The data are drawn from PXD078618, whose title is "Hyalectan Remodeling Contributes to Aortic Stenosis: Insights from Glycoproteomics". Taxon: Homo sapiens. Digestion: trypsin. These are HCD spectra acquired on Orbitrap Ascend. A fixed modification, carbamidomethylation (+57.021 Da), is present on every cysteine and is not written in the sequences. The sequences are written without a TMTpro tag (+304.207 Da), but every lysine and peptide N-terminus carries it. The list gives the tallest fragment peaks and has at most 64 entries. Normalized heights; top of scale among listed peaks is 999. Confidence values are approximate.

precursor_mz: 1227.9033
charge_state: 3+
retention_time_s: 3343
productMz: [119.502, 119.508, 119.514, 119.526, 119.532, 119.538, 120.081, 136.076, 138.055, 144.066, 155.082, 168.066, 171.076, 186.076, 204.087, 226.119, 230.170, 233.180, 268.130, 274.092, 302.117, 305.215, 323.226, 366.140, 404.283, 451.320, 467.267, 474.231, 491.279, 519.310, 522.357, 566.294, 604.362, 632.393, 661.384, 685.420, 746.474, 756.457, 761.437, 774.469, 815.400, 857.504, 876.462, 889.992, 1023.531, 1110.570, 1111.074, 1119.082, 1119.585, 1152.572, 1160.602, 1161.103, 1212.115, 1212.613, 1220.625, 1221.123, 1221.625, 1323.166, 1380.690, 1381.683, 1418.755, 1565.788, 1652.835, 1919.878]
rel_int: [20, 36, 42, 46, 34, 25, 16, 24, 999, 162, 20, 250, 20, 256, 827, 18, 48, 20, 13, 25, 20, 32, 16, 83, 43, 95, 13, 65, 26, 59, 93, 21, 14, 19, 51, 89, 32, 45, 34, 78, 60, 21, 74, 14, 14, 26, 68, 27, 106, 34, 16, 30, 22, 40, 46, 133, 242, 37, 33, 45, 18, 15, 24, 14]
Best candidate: VDLEDFENNTAYAK with an N-glycan of about 1445 Da, composition not settled, 0.90
Annotation:
120.081: imm F
136.076: imm Y
138.055: HexNAc fragment
144.066: HexNAc fragment
168.066: HexNAc-2H2O
186.076: HexNAc-H2O
204.087: HexNAc
305.215: tag ion
366.140: HexHexNAc
404.283: b1
451.320: y1
519.310: b2
522.357: y2
632.393: b3
685.420: y3
756.457: y4
761.437: b4
857.504: y5
876.462: b5
1023.531: b6
1119.082: Y0++
1152.572: b7
1220.625: Y1++